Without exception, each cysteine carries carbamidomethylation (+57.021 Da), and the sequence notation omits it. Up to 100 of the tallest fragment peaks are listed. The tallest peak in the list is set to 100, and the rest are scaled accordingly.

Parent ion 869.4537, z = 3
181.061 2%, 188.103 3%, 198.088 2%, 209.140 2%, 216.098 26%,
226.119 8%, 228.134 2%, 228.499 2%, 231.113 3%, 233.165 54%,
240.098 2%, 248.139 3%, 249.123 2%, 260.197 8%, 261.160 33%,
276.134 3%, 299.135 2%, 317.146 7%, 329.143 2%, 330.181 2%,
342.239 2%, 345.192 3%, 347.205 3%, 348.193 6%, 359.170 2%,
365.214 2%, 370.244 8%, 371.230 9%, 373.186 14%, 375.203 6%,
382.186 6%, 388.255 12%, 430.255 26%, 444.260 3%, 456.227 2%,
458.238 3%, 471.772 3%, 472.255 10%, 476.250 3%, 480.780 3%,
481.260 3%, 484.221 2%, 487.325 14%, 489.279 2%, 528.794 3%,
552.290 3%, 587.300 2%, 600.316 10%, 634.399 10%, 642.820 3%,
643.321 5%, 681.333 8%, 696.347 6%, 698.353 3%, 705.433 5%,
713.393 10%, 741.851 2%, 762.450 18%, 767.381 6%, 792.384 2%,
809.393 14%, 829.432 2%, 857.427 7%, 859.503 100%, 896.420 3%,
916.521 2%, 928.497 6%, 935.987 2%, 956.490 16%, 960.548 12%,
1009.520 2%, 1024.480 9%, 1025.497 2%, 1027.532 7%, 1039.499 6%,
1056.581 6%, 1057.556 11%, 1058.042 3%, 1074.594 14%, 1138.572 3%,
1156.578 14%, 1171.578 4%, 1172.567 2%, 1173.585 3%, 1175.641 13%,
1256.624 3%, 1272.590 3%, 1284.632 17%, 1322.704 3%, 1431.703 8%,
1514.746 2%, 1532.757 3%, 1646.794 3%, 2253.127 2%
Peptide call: FLSQPFHVAEQFTNTPGAFVQLK
Chance of being right: 99%
Modified residues: none; Calculated monoisotopic mass: 2605.3329 Da; Precursor error: +2.4 ppm; Bond coverage: 18 of 22; Organism: Caulobacter vibrioides; Measured neutral mass: 2605.339 Da; Order not shown by the fragments: F1-L2, P5-H7, L22-K23
Labelled peaks:
  859.503 y8
  233.165 a2
  261.160 b2
  216.098 internal SQ
  430.255 y8++
  762.450 y7
  1284.632 b11
  956.490 b8
  1156.578 b10
  373.186 internal QPF
  1074.594 y10
  487.325 y4
  1175.641 y11
  388.255 y3
  960.548 y9
  1057.556 y10-NH3
  472.255 internal PGAFV
  600.316 internal PGAFVQ
  634.399 y5
  371.230 y3-NH3
  681.333 internal PFHVAE
  226.119 internal QP
  370.244 y3-H2O
  1431.703 b12
  260.197 y2
  317.146 internal TNT
  857.427 b7
  1027.532 b9
  375.203 internal FVQ
  928.497 a8
  1056.581 y10-H2O
  382.186 internal PFH
  348.193 b3
  705.433 y6
  1532.757 b13
  276.134 internal QF
  471.772 y9-H2O++
  528.794 y10-H2O++
  552.290 internal PFHVA
  188.103 internal SQ-CO
  231.113 internal FT-H2O
  476.250 b4
  1646.794 b14
  642.820 b11++
  1322.704 y12
  480.780 y9++
  1173.585 y21++
  458.238 b4-H2O
  248.139 internal QF-CO
  1138.572 b10-H2O
  1009.520 b9-H2O
  1514.746 b13-H2O
  829.432 a7
  198.088 internal SQ-H2O
  249.123 internal FT
  330.181 b3-H2O
  299.135 internal TNT-H2O
  329.143 internal AEQ
  228.134 internal VQ

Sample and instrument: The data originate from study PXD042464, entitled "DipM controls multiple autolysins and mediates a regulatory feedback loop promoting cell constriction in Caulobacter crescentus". Derived from Caulobacter vibrioides. Sample conditions: strain: NA1000 derivative; material: cells; extract: anti-FLAG co-immunoprecipitation after formaldehyde crosslinking. Proteolytic enzyme: trypsin. MS/MS on Q Exactive Plus, fragmentation by HCD.